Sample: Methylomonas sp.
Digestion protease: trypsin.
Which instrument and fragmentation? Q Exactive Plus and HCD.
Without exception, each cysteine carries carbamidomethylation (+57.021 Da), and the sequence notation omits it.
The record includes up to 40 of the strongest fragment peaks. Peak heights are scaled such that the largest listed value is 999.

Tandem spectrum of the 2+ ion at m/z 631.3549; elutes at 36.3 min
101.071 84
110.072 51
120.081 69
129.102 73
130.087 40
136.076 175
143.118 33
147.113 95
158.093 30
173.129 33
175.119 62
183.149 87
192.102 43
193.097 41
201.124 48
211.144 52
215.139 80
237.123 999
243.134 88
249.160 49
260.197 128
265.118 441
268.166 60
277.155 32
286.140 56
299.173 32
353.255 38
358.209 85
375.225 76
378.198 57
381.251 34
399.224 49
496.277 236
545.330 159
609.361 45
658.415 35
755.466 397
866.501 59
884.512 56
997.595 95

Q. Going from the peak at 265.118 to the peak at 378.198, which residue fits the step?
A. With a residue mass of 113.084, leucine or isoleucine (L/I) matches the gap of 113.080.

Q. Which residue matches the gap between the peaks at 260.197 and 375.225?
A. Observed 115.028, residue mass 115.027, matched to aspartate (D).

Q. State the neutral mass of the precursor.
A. The neutral mass is 1260.695 Da, from (m/z − 1.00728) × 2.

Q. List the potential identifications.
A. TYLEPIGLDIK
Est. probability: 99%
Alternative assignments: none found

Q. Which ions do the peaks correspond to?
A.
129.102 → y1-H2O
130.087 → y1-NH3
136.076 → Y immonium
147.113 → y1
183.149 → internal-PI-CO
211.144 → internal-PI
215.139 → internal-LE-CO
237.123 → a2
243.134 → internal-LE
249.160 → internal-YL-CO
260.197 → y2
265.118 → b2
268.166 → internal-PIG
277.155 → internal-YL
286.140 → internal-GLD
375.225 → y3
378.198 → b3
381.251 → internal-PIGL
399.224 → internal-IGLD
496.277 → internal-PIGLD
545.330 → y5
609.361 → internal-PIGLDI
658.415 → y6
755.466 → y7
866.501 → y8-H2O
884.512 → y8
997.595 → y9

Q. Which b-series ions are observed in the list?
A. b2 and b3.